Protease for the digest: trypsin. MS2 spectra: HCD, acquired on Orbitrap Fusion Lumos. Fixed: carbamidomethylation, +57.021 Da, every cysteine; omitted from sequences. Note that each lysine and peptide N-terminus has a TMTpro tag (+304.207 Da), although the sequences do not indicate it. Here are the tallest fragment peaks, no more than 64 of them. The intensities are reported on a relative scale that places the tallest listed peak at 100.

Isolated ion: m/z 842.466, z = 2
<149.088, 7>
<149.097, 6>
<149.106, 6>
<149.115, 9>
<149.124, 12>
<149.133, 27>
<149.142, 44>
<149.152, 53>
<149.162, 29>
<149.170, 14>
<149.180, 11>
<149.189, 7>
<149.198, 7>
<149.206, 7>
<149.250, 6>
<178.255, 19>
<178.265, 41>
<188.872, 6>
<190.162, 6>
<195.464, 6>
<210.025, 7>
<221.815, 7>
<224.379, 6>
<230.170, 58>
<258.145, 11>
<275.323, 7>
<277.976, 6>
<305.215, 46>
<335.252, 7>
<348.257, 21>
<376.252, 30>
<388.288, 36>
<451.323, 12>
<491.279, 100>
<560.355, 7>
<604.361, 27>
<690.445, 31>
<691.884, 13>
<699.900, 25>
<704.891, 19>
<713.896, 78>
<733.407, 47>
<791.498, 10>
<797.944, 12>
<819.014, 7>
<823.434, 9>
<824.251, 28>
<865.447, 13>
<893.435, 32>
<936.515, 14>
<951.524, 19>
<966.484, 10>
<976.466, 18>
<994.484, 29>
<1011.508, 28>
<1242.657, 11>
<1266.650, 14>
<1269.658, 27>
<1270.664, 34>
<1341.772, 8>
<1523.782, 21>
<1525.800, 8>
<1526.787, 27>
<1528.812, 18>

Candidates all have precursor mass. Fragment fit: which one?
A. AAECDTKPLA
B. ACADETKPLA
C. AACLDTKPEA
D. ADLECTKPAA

It is D, ADLECTKPAA.

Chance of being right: 0.99
Marked peaks: 491.279 = b(2), 713.896 = b(7)++, 733.407 = b(4), 305.215 = cleaved tag, 893.435 = b(5), 690.445 = y(4), 376.252 = b(1), 994.484 = b(6), 604.361 = b(3), 348.257 = a(1), 951.524 = y(6), 704.891 = b(7)-H2O++, 976.466 = b(6)-H2O, 865.447 = a(5), 797.944 = b(9)++, 258.145 = y(3), 791.498 = y(5), 966.484 = a(6), 823.434 = int. ECTK